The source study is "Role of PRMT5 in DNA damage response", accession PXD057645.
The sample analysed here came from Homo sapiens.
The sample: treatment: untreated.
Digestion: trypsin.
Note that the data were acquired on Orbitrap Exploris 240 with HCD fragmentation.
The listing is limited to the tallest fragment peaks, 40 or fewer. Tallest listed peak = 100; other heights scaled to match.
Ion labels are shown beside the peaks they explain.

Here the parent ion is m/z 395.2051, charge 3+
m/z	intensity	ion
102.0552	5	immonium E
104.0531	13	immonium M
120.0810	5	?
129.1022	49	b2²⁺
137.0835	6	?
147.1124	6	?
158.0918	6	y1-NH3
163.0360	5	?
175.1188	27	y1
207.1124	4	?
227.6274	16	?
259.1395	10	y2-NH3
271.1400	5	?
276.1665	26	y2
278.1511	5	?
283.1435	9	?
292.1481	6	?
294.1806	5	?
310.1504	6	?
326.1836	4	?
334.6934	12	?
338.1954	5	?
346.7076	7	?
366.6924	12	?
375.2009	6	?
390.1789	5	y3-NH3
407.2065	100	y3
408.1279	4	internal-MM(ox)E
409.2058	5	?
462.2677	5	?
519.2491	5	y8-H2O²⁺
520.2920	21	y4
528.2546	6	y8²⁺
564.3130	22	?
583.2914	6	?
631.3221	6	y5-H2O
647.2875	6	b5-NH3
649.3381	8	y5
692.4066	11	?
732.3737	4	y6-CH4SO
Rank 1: KKMM(ox)EIMTR
Estimated confidence: 50%
Other possibilities: KKM(ox)MEIMTR [50%]
The doubt is over which residue is modified.
Protein's organism: Homo sapiens; Neutral mass: 1182.593 Da